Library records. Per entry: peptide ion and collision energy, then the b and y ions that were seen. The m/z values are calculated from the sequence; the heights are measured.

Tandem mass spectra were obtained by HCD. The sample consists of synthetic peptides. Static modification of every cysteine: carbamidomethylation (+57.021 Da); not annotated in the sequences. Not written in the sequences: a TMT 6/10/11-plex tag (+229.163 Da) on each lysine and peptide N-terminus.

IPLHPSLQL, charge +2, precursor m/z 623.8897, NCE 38
132.102 <2> (y1)
260.160 <14> (y2)
343.254 <77> (b1)
345.729 <74> (b4 2+)
373.245 <3> (y3)
394.255 <8> (b5 2+)
437.771 <50> (b6 2+)
440.307 <9> (b2)
460.277 <2> (y4)
494.313 <13> (b7 2+)
553.391 <100> (b3)
557.329 <26> (y5)
558.342 <24> (b8 2+)
690.450 <93> (b4)
694.388 <1> (y6)
874.535 <2> (b6)
904.525 <5> (y8)
987.619 <2> (b7)

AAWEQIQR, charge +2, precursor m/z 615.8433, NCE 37
175.119 <100> (y1)
301.207 <55> (b1)
303.178 <15> (y2)
372.244 <59> (b2)
416.262 <9> (y3)
544.320 <45> (y4)
558.324 <59> (b3)
673.363 <15> (y5)
687.366 <86> (b4)
815.425 <99> (b5)
859.442 <22> (y6)
928.509 <25> (b6)
930.479 <39> (y7)
1056.568 <18> (b7)

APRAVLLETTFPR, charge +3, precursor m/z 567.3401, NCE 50
175.119 <53> (y1)
210.124 <5> (y3 2+)
272.172 <44> (y2)
277.684 <42> (b3 2+)
301.207 <100> (b1)
313.203 <9> (b4 2+)
362.737 <17> (b5 2+)
398.260 <5> (b2)
419.240 <3> (y3)
475.821 <23> (b7 2+)
540.342 <33> (b8 2+)
554.361 <3> (b3)
590.866 <3> (b9 2+)
621.336 <26> (y5)
625.398 <3> (b4)
724.467 <6> (b5)
750.378 <16> (y6)
763.451 <1> (b12 2+)
837.551 <9> (b6)
863.462 <16> (y7)
950.635 <3> (b7)
976.546 <13> (y8)
1075.615 <5> (y9)
1079.677 <7> (b8)
1146.652 <6> (y10)

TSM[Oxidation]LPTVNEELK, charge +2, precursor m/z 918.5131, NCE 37
331.218 <30> (b1)
376.276 <66> (y1)
418.250 <38> (b2)
489.360 <48> (y2)
565.285 <39> (b3)
579.832 <4> (y8 2+)
618.402 <29> (y3)
636.374 <1> (y9 2+)
678.369 <23> (b4)
747.445 <17> (y4)
775.422 <1> (b5)
861.488 <40> (y5)
876.470 <6> (b6)
960.556 <21> (y6)
975.538 <5> (b7)
1061.604 <10> (y7)
1089.581 <3> (b8)
1158.657 <100> (y8)
1218.624 <2> (b9)
1271.741 <13> (y9)
1347.666 <4> (b10)
1460.750 <2> (b11)
1505.808 <1> (y11)